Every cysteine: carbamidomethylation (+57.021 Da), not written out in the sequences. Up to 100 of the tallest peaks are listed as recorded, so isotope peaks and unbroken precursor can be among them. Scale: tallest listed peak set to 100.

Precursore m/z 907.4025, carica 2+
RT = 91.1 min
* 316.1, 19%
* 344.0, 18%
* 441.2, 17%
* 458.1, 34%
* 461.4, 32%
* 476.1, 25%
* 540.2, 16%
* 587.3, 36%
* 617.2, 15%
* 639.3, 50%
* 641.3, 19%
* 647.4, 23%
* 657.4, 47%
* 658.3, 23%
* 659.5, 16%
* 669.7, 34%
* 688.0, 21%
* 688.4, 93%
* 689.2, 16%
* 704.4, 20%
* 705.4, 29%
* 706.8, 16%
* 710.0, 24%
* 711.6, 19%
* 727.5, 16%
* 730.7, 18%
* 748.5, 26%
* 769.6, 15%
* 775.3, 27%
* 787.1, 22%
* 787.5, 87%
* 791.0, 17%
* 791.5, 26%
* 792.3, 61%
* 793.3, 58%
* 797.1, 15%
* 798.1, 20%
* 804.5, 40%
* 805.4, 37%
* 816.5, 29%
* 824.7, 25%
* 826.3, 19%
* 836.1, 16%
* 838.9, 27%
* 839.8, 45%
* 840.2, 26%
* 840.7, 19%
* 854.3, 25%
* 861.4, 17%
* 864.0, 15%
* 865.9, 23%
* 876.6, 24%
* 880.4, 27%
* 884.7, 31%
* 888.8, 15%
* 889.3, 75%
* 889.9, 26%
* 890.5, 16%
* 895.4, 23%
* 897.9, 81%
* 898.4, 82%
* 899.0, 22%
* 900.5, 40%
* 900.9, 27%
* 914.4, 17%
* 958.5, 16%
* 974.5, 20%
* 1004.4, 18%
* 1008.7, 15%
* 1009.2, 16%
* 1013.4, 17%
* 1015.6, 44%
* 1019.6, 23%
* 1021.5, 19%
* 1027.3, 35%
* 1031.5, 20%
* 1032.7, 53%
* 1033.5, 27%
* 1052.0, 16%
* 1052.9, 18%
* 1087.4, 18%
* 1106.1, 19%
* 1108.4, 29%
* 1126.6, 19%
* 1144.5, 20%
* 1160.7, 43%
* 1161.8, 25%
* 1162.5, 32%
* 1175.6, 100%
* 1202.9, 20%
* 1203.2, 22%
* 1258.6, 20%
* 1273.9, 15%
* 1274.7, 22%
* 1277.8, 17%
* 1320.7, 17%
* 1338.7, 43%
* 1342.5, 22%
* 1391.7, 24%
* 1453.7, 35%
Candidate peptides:
1. [+27.9949]-NAFDYCDIVTTTTHK - 85%
Modifications: formylation on the N-terminus
Molecular formula: C78H116N20O28S
Theoretical neutral mass: 1812.7989 Da
Mass error: -4.6 ppm
Share of listed intensity explained: 28%
Bonds covered: 8 of 14
Protein match: Serine hydroxymethyltransferase (AB1Y20_004229, A0AB34J648)
Observed mass: 1812.790 Da
Peak labels: 458.1 [b4-H2O]; 476.1 [b4]; 587.3 [y5]; 639.3 [b5]; 688.4 [y6]; 727.5 [y12(2+)]; 787.5 [y7]; 898.4 [precursor-H2O(2+)]; 900.5 [y8]; 914.4 [b7]; 1015.6 [y9]; 1027.3 [b8]; 1108.4 [b9-H2O]; 1126.6 [b9]; 1175.6 [y10]; 1320.7 [y11-H2O]; 1338.7 [y11]; 1453.7 [y12]

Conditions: The biological source of the sample is Prymnesium parvum. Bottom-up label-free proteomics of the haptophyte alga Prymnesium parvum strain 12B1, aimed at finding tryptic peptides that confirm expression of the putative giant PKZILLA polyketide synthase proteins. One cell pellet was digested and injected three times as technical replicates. Recorded for this sample: strain: 12B1; material: lyophilized cell pellet; extract: tryptic peptides (urea/SDS lysate). Digestion of the proteins employed trypsin. Instrument: Orbitrap Fusion (fragmentation by CID). Fragment masses are of low resolution, good to about 0.5 m/z.